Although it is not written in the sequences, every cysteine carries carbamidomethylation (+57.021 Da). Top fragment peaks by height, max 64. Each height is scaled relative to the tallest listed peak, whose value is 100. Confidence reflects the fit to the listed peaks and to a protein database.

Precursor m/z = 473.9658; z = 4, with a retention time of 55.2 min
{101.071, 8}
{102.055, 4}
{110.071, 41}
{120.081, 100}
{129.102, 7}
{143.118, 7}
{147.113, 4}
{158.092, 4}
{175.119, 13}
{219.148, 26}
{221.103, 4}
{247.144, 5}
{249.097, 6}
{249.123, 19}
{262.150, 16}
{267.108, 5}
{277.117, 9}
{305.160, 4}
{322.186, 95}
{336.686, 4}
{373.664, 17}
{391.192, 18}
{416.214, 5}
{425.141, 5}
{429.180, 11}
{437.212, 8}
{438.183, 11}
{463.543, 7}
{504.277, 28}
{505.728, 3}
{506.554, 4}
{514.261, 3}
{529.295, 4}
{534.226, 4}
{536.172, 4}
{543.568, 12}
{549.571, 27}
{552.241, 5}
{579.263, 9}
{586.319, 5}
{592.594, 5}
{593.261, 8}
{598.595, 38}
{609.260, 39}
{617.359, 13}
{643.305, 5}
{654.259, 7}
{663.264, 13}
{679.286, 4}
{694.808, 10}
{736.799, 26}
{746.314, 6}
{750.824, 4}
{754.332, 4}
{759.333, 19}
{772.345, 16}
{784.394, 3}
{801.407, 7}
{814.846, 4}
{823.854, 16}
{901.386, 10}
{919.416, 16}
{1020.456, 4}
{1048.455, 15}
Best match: VFEEIREDEHGDDFR
Chance of being right: 99%
PTMs: none; Calculated mass: 1891.8337 Da; Precursor mass error: +0.2 ppm; Share of listed intensity explained: 66%; Bonds covered: 11 of 14; Source protein: Uncharacterized protein (AXG93_638s1410, A0A176W6R4); Protein positions: 188-202; Species: Marchantia polymorpha; Measured neutral mass: 1891.834 Da; Stretches of unproven order: I5-D8
Fragment ions: 102.055 (Imm-E); 110.071 (Imm-H); 120.081 (Imm-F); 158.092 (y1-NH3); 175.119 (y1); 219.148 (a2); 247.144 (b2); 249.097 (internal EH-H2O); 249.123 (internal FE-CO); 267.108 (internal EH); 277.117 (internal FE); 305.160 (y2-NH3); 322.186 (y2); 373.664 (y6++); 425.141 (internal HGDD); 429.180 (y7-H2O++); 437.212 (y3); 438.183 (y7++); 463.543 (y11+++); 506.554 (y12+++); 514.261 (internal IRED); 534.226 (y4-H2O); 549.571 (y13+++); 552.241 (y4); 598.595 (y14+++); 609.260 (y5); 694.808 (y11++); 746.314 (y6); 750.824 (y12-NH3++); 759.333 (y12++); 814.846 (y13-H2O++); 823.854 (y13++)
Likely co-fragmented peptide: KTDALGSQLLESR (3+), giving 262.150 (y2); 391.192 (y3); 416.214 (b4); 504.277 (y4); 529.295 (b5); 586.319 (b6); 617.359 (y5); 801.407 (b8)

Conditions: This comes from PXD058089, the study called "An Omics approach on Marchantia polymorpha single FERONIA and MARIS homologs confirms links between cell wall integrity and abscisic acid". Source organism: Marchantia polymorpha. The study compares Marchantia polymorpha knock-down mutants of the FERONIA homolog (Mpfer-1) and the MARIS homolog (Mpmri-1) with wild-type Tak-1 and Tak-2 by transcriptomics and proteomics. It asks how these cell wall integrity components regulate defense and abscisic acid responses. Sample conditions: run type: fraction series; material: thallus with rhizoids; pooled conditions: Tak-1, Tak-2, Mpfer-1, Mpmri-1; extract: strong cation exchange fractionation; fraction: SCX fraction 8. Enzyme used for proteolysis: trypsin. Instrument: Q Exactive Plus; fragmentation: HCD.